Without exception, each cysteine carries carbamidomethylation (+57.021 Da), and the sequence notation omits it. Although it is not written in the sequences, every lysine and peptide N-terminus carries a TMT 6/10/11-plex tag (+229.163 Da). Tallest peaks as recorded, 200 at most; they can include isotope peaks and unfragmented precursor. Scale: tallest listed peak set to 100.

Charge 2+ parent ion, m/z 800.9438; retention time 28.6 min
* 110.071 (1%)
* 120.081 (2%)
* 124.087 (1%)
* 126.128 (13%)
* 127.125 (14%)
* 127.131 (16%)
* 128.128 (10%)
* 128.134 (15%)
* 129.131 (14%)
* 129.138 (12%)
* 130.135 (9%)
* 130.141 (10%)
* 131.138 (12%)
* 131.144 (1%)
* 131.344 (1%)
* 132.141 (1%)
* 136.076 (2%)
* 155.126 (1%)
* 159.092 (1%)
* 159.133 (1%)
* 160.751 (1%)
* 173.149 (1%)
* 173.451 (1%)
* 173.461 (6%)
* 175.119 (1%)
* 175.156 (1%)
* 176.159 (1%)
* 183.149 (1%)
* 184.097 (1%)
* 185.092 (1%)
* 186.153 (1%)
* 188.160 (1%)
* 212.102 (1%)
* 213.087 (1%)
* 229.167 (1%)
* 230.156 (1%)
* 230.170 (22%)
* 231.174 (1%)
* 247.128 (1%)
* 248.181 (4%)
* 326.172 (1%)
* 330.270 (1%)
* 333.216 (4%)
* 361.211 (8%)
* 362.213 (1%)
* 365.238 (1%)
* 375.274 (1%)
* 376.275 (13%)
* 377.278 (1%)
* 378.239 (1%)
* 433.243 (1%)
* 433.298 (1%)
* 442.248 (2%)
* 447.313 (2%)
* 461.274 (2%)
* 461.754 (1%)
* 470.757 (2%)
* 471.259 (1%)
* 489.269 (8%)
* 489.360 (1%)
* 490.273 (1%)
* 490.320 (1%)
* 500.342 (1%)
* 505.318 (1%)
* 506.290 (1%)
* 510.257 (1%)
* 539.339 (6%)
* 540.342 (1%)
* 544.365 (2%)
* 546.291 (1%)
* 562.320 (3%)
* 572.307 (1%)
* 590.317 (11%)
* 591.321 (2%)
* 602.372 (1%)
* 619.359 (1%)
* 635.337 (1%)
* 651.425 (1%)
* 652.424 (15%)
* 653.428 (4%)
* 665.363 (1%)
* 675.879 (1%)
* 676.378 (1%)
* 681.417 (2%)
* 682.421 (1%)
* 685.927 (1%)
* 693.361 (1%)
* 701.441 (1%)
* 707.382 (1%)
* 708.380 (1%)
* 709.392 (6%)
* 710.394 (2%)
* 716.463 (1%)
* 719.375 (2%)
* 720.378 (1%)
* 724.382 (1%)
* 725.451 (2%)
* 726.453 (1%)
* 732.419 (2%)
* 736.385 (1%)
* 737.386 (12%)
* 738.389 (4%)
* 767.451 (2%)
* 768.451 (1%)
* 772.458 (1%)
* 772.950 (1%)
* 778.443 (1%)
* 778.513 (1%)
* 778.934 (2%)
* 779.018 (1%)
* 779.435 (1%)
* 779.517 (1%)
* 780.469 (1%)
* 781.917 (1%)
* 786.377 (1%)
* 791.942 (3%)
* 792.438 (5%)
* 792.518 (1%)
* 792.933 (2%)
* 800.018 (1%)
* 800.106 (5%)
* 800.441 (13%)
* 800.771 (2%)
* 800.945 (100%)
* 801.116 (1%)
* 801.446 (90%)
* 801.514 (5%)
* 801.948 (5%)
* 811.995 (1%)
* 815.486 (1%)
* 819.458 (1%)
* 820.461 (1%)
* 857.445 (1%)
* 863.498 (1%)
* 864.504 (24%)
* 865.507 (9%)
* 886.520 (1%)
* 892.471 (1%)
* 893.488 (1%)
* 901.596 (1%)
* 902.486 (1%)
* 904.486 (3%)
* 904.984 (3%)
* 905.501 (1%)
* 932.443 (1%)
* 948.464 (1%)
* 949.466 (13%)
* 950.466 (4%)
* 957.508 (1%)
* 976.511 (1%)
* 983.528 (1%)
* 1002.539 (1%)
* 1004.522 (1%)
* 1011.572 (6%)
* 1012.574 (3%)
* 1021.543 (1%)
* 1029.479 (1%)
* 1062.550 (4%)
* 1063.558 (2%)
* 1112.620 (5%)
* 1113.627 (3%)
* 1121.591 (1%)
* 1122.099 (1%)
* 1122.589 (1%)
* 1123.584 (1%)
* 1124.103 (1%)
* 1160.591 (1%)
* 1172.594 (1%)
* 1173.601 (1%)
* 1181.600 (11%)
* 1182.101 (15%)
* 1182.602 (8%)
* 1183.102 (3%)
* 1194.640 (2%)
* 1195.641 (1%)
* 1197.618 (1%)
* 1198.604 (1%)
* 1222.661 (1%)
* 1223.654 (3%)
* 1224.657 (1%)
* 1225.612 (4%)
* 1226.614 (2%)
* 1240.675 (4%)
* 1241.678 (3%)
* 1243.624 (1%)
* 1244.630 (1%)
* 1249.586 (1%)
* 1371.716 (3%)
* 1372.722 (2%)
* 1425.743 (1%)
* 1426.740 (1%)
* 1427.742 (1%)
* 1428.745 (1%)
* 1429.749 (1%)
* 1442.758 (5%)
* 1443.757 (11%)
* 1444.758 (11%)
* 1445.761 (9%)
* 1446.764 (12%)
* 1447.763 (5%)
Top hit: MQTFPDLYK - very high, 99%
Modifications: only the fixed ones
Bond coverage: 8 of 8
From protein: Mitochondrial ornithine transporter 2 (SLC25A2, Q9BXI2)
Location: 37-45
Assigned peaks: 120.081 is immonium F; 126.128 is tag reporter; 127.125 is tag reporter; 127.131 is tag reporter; 128.128 is tag reporter; 128.134 is tag reporter; 129.131 is tag reporter; 129.138 is tag reporter; 130.135 is tag reporter; 130.141 is tag reporter; 131.138 is tag reporter; 131.144 is tag reporter; 132.141 is tag reporter iso1; 136.076 is immonium Y; 185.092 is int. PD-CO; 213.087 is int. PD; 230.170 is whole tag; 231.174 is whole tag iso1; 326.172 is int. PDL; 333.216 is a1; 361.211 is b1; 362.213 is b1 iso1; 376.275 is y1; 377.278 is y1 iso1; 461.274 is a2; 489.269 is b2; 490.273 is b2 iso1; 506.290 is y6 2+; 539.339 is y2; 540.342 is y2 iso1; 562.320 is a3; 572.307 is b3-H2O; 590.317 is b3; 591.321 is b3 iso1; 652.424 is y3; 653.428 is y3 iso1; 709.392 is a4; 710.394 is a4 iso1; 719.375 is b4-H2O; 720.378 is b4-H2O iso1; 737.386 is b4; 738.389 is b4 iso1; 767.451 is y4; 768.451 is y4 iso1; 791.942 is precursor-H2O 2+; 792.438 is precursor-NH3 2+; 792.933 is precursor-NH3 2+ iso1; 800.945 is precursor 2+; 801.446 is precursor 2+ iso1; 801.948 is precursor 2+ iso2; 864.504 is y5; 865.507 is y5 iso1; 932.443 is b6-NH3; 949.466 is b6; 950.466 is b6 iso1; 1011.572 is y6; 1012.574 is y6 iso1; 1062.550 is b7; 1063.558 is b7 iso1; 1112.620 is y7; 1113.627 is y7 iso1; 1197.618 is a8; 1222.661 is y8-H2O; 1223.654 is y8-NH3; 1224.657 is y8-NH3 iso1; 1225.612 is b8; 1226.614 is b8 iso1; 1240.675 is y8; 1241.678 is y8 iso1

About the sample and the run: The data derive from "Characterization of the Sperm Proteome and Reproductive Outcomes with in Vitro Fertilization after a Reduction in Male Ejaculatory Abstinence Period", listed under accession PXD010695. Source species: Homo sapiens. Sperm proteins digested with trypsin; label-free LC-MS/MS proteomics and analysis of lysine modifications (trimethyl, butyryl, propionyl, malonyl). Sample details: material: sperm from semen; clinical group: normal. The digest was prepared with trypsin. These are HCD spectra acquired on Orbitrap Fusion.